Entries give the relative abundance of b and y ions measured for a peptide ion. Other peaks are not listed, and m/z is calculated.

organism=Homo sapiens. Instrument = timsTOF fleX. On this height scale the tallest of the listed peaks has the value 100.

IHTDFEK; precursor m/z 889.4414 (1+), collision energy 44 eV
251.1503 100 b2
467.2249 76 b4
538.2507 37 y4
614.2933 80 b5
639.2985 44 y5
743.3359 58 b6
776.3574 36 y6

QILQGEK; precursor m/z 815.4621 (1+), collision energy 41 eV
461.2354 49 y4
540.3140 100 b5
574.3195 67 y5
669.3566 96 b6
687.4036 29 y6

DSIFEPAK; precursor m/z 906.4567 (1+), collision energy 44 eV
315.2027 83 y3
316.1503 88 b3
444.2453 86 y4
463.2187 76 b4
591.3137 78 y5
592.2613 72 b5
689.3141 10 b6
704.3978 100 y6
791.4298 37 y7

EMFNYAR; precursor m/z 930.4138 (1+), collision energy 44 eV
408.1588 56 b3
522.2017 90 b4
670.3307 74 y5
685.2650 92 b5
801.3712 100 y6

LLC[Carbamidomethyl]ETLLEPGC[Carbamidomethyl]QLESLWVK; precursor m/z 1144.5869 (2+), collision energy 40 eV
387.2061 56 b3
432.2605 76 y3
516.2487 55 b4
545.3446 61 y4
617.2963 59 b5
632.3766 56 y5
730.3804 54 b6
761.4192 12 y6
843.4645 88 b7
972.5070 100 b8
1002.5618 52 y8
1069.5598 11 b9
1162.5925 13 y9
1316.6667 95 y11
1445.7094 12 y12
1558.7933 72 y13

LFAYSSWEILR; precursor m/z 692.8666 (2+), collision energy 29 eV
261.1598 54 b2
332.1969 59 b3
401.2871 72 y3
495.2602 81 b4
530.3297 30 y4
669.3243 36 b6
716.4090 53 y5
803.4410 48 y6
855.4036 62 b7
890.4730 100 y7
1053.5364 83 y8
1097.5303 91 b9
1124.5735 62 y9
1271.6418 43 y10

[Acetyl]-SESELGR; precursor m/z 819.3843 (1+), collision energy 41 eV
259.0925 95 b2
345.2245 62 y3
346.1245 30 b3
475.1671 66 b4
561.2991 83 y5
588.2512 66 b5
645.2726 100 b6
690.3417 56 y6

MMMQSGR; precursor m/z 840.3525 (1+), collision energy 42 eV
232.1404 100 y2
263.0883 62 b2
394.1287 69 b3
447.2310 85 y4
522.1873 75 b4
578.2715 99 y5
609.2194 100 b5
666.2408 34 b6
709.3120 33 y6

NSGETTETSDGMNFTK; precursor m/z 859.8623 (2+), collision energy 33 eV
248.1605 67 y2
388.1463 46 b4
395.2289 60 y3
489.1940 45 b5
509.2718 44 y4
590.2416 39 b6
640.3123 30 y5
697.3338 54 y6
719.2842 44 b7
812.3607 50 y7
820.3319 46 b8
899.3928 45 y8
1000.4404 100 y9
1022.3909 46 b10
1129.4830 42 y10
1210.4529 27 b12
1230.5306 15 y11
1331.5784 24 y12
1471.5642 31 b14
1517.6425 16 y14